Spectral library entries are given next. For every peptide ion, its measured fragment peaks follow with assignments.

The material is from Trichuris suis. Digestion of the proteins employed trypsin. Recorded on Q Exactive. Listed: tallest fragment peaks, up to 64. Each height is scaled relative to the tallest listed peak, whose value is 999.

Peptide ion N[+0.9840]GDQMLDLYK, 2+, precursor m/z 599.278
84.045	153	immonium Q-NH3
84.081	197	immonium K-NH3
86.097	897	immonium L/I
101.071	179	immonium Q
104.053	226	immonium M
110.072	129	?
120.081	535	?
127.050	133	?
129.102	255	y1-H2O
130.086	202	y1-NH3
133.061	91	?
136.076	457	immonium Y
145.061	174	a2
147.113	385	y1
159.091	129	?
171.149	999	?
173.056	315	b2
175.090	99	?
175.119	146	?
183.150	283	?
185.165	137	?
198.088	76	?
199.144	424	?
201.123	84	?
203.085	72	?
211.144	197	?
229.118	86	?
244.092	146	?
258.145	82	?
270.073	112	b3-H2O
276.131	168	?
276.190	204	?
288.082	209	b3
305.109	79	?
310.177	383	y2
310.214	93	?
342.202	88	int(LDL)
347.171	82	?
360.161	173	int(MLD)
375.219	88	?
423.255	185	y3
461.244	101	?
471.186	119	?
478.212	71	?
499.265	83	?
522.293	154	?
537.313	186	?
538.286	300	y4
574.333	154	?
625.279	74	?
647.337	112	?
650.349	71	?
651.372	304	y5
687.413	214	?
768.395	74	?
778.373	87	?
782.411	297	y6
786.485	245	?
797.418	205	?
801.406	69	?
868.456	182	?
893.440	132	y7-NH3
922.489	97	?
999.498	206	?
Probability: 0.98

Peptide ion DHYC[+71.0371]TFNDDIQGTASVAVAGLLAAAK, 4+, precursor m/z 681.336
187.108	121	int(SV)
187.145	105	?
199.109	71	?
199.180	85	?
200.139	89	y2-H2O
201.124	139	y2-NH3
209.140	97	?
211.145	71	?
212.104	98	?
218.150	183	y2
223.108	72	?
228.135	71	int(VAG)
230.078	124	int(ND)
237.135	91	?
240.135	100	int(ASV-H2O)
240.171	114	?
242.150	163	int(IQ)
244.094	71	?
244.166	140	?
253.093	281	b2
258.145	122	int(ASV)
268.166	88	?
269.126	88	?
274.121	89	?
284.198	103	int(GLL)
289.187	174	y3
313.188	102	?
345.104	97	int(NDD)
346.139	72	?
355.236	91	int(AGLL)
360.224	247	y4
373.208	138	?
384.224	94	?
398.277	109	?
416.156	324	b3
426.273	141	?
473.307	250	y5
497.308	142	?
568.219	112	?
586.229	164	int(YC[+71.0371]TF)
586.395	133	y6
590.201	191	b4
597.298	86	?
598.282	82	?
643.415	999	y7
667.418	76	?
673.243	136	b5-H2O
691.246	200	b5
695.369	104	?
696.372	108	?
714.451	807	y8
813.525	370	y9
820.315	114	b6-H2O
838.325	168	b6
884.558	447	y10
952.359	106	b7
953.374	89	?
993.506	127	?
1030.575	75	?
1067.368	82	b8
1070.652	128	y12
1165.391	130	b9-NH3
1182.416	697	b9
1295.507	229	b10
Probability: 0.90

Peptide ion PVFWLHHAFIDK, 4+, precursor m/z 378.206
110.072	605	immonium H
120.081	999	immonium F
129.102	376	y1-H2O
130.065	174	?
130.086	267	y1-NH3
131.081	35	?
132.081	53	?
136.075	33	?
147.113	342	y1
159.092	342	immonium W
169.134	358	a2
170.060	50	?
175.087	79	?
175.119	57	?
185.165	315	?
187.086	41	?
191.118	64	?
197.129	271	b2
198.129	38	?
209.106	69	?
213.160	137	?
219.149	90	?
223.155	32	int(LH-CO)
226.118	63	?
233.165	38	?
244.129	47	y2-H2O
245.114	53	y2-NH3
248.160	53	?
251.151	67	int(LH)
251.644	129	?
258.098	40	?
262.140	353	y2
272.175	47	?
275.125	97	int(HH)
306.158	88	int(FW-CO)
328.151	47	?
334.154	53	int(FW)
338.159	34	?
344.196	128	b3
356.173	53	int(HAF)
365.695	53	y6++
370.200	35	?
375.223	134	y3
400.255	47	?
434.231	137	y7++
437.228	43	int(WLH)
445.242	32	?
459.243	109	b7++
493.230	33	int(HHAF)
494.758	63	b8++
502.280	45	a4
522.293	67	y4
530.273	40	b4
584.288	78	?
593.331	78	y5
643.379	33	?
693.362	45	?
721.353	67	?
730.387	116	y6
764.400	38	?
780.424	98	b6
792.392	78	?
867.443	32	y7
939.459	36	?
Probability: 0.99